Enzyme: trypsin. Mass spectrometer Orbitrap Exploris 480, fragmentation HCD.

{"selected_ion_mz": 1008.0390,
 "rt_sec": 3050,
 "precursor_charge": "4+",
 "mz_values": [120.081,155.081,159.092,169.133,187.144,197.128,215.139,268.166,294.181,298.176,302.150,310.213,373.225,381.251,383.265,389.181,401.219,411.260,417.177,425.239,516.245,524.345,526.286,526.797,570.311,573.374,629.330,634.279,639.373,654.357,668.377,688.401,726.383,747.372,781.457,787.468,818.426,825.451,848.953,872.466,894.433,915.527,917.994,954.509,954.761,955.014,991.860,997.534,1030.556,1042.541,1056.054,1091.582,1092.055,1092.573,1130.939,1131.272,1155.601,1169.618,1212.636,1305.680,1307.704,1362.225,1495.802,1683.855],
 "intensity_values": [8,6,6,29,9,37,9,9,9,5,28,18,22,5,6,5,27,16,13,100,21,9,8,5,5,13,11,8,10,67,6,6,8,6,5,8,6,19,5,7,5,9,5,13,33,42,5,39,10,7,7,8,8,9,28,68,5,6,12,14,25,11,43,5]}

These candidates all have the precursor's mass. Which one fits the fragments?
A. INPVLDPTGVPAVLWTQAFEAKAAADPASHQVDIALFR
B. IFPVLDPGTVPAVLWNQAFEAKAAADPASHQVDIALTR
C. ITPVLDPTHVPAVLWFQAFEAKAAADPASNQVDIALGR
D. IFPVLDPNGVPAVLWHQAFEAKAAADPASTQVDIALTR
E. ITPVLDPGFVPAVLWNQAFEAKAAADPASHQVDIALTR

Option E. How many b and y ions match? 0 for A, 19 for B, 6 for C, 4 for D and 24 for E.

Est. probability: 0.99
Annotated peaks: [(120.08, "imm. F"), (155.08, "int. PG"), (159.09, "imm. W"), (187.14, "a2"), (197.13, "b2-H2O"), (215.14, "b2"), (268.17, "int. VPA"), (294.18, "b3-H2O"), (298.18, "int. TPV"), (302.15, "int. PGF"), (310.21, "int. PVL"), (381.25, "int. PAVL"), (383.27, "a4"), (401.22, "int. PGFV"), (411.26, "b4"), (417.18, "int. DPGF"), (425.24, "int. PVLD"), (524.35, "b5"), (526.80, "y9++"), (570.31, "y10++"), (573.37, "y5"), (639.37, "b6"), (654.36, "y12++"), (688.40, "y6"), (787.47, "y7"), (818.43, "y16++"), (915.53, "y8"), (917.99, "y18++"), (954.51, "y36++++"), (954.76, "y36++++ isotope"), (955.01, "y36++++ 2nd isotope"), (997.53, "y28+++"), (1030.56, "y29+++"), (1056.05, "y20++"), (1091.58, "y21++"), (1130.94, "y32+++"), (1131.27, "y32+++ isotope"), (1155.60, "y22++"), (1212.64, "y23++"), (1305.68, "y24++"), (1307.70, "y12"), (1362.23, "y25++"), (1495.80, "y28++")]